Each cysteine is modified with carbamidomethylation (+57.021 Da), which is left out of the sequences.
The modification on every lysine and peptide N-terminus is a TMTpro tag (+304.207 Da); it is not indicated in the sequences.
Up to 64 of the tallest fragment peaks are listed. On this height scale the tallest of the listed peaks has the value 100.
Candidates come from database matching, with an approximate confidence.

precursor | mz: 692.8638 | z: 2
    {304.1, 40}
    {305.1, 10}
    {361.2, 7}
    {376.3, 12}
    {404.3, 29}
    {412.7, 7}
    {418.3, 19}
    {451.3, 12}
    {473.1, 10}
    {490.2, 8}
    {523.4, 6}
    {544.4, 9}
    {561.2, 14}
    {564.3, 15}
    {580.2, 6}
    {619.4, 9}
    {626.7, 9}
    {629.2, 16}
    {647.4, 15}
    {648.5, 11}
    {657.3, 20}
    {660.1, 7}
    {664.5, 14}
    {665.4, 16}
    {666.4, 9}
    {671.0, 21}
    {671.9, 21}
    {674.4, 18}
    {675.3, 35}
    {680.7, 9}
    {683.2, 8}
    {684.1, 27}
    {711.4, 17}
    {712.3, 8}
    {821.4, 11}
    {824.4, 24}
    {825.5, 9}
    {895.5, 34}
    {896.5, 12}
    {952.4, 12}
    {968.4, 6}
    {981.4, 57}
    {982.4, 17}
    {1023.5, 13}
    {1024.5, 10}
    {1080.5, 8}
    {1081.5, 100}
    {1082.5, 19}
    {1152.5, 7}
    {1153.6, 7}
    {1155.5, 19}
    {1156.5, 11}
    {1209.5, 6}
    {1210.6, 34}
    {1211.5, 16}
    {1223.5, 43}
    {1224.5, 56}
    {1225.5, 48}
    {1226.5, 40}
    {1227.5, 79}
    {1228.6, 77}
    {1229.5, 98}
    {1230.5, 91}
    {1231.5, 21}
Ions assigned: 304.1 [y2 +ER] | 490.2 [y4 +GE] | 561.2 [y5 +A] | 674.4 [y6 +L] | 821.4 [y7 +F] | 981.4 [y8 +C] | 404.3 [b1 +V] | 564.3 [b2 +C] | 711.4 [b3 +F] | 824.4 [b4 +L] | 895.5 [b5 +A] | 952.4 [b6 +G] | 1081.5 [b7 +E] | 1210.6 [b8 +E] | 473.1 [y4-NH3] | 657.3 [y6-NH3] | 376.3 [a1] | 683.2 [a3] | 684.1 [precursor-H2O^2] | 712.3 [b3 isotope] | 825.5 [b4 isotope] | 896.5 [b5 isotope] | 982.4 [y8 isotope] | 1082.5 [b7 isotope] | 1211.5 [b8 isotope]
Ranking:
1) VCFLAGEER [near certain, 99%]
Modified residues: only the fixed ones
Formula: C54[13C]7H98N14[15N]2O18S
Cleavages seen: 8 of 8
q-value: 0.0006
Protein's organism: Homo sapiens
Observed mass: 1383.713 Da
Order not fixed by the main ion series: none

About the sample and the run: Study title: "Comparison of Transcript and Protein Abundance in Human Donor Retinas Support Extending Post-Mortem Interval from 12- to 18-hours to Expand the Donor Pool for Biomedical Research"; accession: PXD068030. This sample is of Homo sapiens origin. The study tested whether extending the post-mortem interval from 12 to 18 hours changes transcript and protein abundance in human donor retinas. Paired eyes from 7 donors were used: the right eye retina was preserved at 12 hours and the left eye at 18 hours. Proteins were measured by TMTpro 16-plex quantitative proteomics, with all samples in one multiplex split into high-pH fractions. Sample details: material: retina (macular punch inferior to fovea); mixed in multiplex: post-mortem interval 12 h and 18 h, 7 donors; fraction: high pH fraction 23% acetonitrile. Enzyme: trypsin. The peptide ions were fragmented by CID; the mass spectrometer was Orbitrap Eclipse. The fragment scans are low resolution (about ±0.5 m/z).